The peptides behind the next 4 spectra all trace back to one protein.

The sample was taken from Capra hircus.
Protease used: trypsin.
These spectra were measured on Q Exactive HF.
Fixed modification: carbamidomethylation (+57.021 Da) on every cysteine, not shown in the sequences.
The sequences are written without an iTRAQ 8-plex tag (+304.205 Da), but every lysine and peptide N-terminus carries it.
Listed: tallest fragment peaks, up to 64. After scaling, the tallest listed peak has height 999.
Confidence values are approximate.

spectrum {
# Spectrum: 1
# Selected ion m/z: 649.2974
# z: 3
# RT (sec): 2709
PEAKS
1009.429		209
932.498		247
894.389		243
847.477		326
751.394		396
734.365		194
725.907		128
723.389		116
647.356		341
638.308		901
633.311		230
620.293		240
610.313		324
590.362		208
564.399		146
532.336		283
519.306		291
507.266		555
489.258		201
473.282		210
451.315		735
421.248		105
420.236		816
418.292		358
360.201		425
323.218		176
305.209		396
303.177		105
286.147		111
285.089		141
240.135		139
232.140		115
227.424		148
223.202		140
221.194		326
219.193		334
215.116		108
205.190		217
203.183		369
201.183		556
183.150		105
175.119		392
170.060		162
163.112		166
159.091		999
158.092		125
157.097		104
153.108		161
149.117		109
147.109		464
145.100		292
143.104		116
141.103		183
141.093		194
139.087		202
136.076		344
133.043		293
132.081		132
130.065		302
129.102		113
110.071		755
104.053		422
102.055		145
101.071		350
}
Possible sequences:
1. DSMIWDCTCIGAGR (prob. 99%)
Fragment annotation:
M immonium	104.053
C(cam) immonium	133.043
y1-NH3+	158.092
W immonium	159.091
y1+	175.119
y2-NH3+	215.116
y2+	232.140
y3-NH3+	286.147
y3+	303.177
y4+	360.201
b1+	420.236
y5+	473.282
b2-H2O+	489.258
b2+	507.266
a3+	610.313
b3-H2O+	620.293
y6+	633.311
b3+	638.308
y7+	734.365
b4+	751.394
y8+	894.389
y9+	1009.429

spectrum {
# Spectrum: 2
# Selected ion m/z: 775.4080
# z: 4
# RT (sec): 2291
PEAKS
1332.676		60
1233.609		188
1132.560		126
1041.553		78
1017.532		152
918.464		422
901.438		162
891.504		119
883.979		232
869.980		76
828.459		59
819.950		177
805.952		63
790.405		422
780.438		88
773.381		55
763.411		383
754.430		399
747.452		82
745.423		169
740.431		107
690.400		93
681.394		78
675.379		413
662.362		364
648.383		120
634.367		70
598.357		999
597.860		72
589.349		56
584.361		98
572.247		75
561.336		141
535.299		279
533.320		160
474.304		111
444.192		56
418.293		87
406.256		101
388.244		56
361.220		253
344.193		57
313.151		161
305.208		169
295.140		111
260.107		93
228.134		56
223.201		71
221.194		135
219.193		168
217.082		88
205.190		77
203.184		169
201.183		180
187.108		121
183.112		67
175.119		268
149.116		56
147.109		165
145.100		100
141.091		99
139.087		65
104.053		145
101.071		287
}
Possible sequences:
1. TEIDKPSQMQVTDVQDNSISVR (prob. 99%)
Fragment annotation:
Q immonium	101.071
M immonium	104.053
y1+	175.119
SV internal	187.108
TD internal	217.082
QV internal	228.134
QM internal	260.107
PSQ-H2O internal	295.140
PSQ internal	313.151
y3-NH3+	344.193
y3+	361.220
b1+	406.256
PSQM internal	444.192
y4+	474.304
b2+	535.299
y5+	561.336
PSQMQ internal	572.247
b5-H2O++	589.349
b5++	598.357
b3+	648.383
y6+	675.379
b7-H2O++	681.394
b7++	690.400
b8-H2O++	745.423
b8++	754.430
b4+	763.411
y7-NH3+	773.381
y7+	790.405
b9++	819.950
b10++	883.979
y8-NH3+	901.438
y8+	918.464
y9+	1017.532
b13++	1041.553
y10+	1132.560
y11+	1233.609
y12+	1332.676

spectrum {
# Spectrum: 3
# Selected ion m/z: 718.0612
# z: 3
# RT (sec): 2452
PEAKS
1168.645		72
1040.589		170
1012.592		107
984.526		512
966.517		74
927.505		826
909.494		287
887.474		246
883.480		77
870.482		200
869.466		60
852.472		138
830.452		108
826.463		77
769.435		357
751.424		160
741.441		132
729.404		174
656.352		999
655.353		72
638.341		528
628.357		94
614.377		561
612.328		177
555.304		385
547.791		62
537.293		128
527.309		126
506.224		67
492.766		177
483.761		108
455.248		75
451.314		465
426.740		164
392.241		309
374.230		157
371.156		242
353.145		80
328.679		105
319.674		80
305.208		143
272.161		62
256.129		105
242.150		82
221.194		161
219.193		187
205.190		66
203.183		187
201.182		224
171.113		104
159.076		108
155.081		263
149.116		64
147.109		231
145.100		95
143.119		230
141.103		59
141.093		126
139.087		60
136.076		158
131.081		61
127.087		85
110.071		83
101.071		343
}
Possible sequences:
1. SYTITGLQPGTDYK (prob. 99%)
Fragment annotation:
Q immonium	101.071
PG-CO internal	127.087
TG-CO internal	131.081
Y immonium	136.076
GL-CO internal	143.119
PG internal	155.081
TG internal	159.076
GL internal	171.113
LQ internal	242.150
PGT internal	256.129
ITG internal	272.161
whole tag	305.208
PGTD internal	371.156
b1+	392.241
y1+	451.314
y6-H2O++	483.761
y6++	492.766
a2+	527.309
b2-H2O+	537.293
y7-H2O++	547.791
b2+	555.304
y2+	614.377
a3+	628.357
b3-H2O+	638.341
b3+	656.352
y3+	729.404
a4+	741.441
b4-H2O+	751.424
b4+	769.435
y4+	830.452
b5-H2O+	852.472
y5-H2O+	869.466
b5+	870.482
y5+	887.474
b6-H2O+	909.494
b6+	927.505
y6-H2O+	966.517
y6+	984.526
a7+	1012.592
b7+	1040.589
b8+	1168.645

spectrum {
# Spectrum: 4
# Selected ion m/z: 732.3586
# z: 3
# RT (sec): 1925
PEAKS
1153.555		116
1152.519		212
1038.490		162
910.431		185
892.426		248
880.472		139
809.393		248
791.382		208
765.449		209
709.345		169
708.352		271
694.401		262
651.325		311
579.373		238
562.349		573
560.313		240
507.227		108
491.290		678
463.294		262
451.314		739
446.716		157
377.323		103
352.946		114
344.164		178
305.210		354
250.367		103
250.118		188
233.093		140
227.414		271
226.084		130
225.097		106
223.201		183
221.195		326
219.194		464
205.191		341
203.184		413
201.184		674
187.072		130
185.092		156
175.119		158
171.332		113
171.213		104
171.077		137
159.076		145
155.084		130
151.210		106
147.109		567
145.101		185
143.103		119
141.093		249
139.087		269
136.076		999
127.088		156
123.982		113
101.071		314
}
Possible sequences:
1. WCGTTQNYDADQK (prob. 99%)
Fragment annotation:
Q immonium	101.071
Y immonium	136.076
GT internal	159.076
DA internal	187.072
whole tag	305.210
y1+	451.314
a1+	463.294
b1+	491.290
y2-NH3+	562.349
y2+	579.373
b2+	651.325
y3+	694.401
b3+	708.352
y4+	765.449
b4-H2O+	791.382
b4+	809.393
y5+	880.472
b5-H2O+	892.426
b5+	910.431
b6+	1038.490
b7+	1152.519

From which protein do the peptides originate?
Fibronectin (FN1, A0A8C2PDG4).